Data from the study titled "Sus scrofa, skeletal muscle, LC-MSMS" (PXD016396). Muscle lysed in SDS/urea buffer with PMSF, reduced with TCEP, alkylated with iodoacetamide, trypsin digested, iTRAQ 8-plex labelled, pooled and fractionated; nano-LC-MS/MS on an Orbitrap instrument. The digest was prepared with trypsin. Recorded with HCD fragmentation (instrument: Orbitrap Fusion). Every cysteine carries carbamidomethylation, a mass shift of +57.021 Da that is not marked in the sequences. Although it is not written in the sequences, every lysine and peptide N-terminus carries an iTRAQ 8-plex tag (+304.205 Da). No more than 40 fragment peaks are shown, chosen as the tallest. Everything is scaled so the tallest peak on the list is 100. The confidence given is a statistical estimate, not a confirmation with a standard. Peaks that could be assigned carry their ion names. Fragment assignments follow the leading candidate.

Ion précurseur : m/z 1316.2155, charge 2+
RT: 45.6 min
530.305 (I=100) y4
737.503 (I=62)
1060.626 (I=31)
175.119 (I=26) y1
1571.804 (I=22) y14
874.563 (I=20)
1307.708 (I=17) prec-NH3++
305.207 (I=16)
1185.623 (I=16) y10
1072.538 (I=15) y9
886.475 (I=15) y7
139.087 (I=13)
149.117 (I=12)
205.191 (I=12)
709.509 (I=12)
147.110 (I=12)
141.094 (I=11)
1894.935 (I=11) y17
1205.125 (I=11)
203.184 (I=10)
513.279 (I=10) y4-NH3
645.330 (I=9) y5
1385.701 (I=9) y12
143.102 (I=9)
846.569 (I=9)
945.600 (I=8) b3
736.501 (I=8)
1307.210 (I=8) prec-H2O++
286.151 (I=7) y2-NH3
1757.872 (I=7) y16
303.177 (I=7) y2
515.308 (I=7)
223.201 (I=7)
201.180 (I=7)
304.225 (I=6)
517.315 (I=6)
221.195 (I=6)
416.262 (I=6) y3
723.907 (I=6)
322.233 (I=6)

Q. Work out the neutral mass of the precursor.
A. Take the m/z, subtract 1.00728, multiply what remains by 2, and you get 2630.416 Da.

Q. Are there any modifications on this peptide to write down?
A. Modifications to report: none.

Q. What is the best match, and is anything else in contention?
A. KHADSVAELGEQIDNLQR [high]

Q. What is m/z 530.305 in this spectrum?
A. The peak at m/z 530.305 comes from y4, that is, the last 4 residues (NLQR), charge 1+.

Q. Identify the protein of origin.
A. Myosin-2 (MYH2, Q9TV63), residues 1199 to 1216 (not unique: other genes encoding it, 42).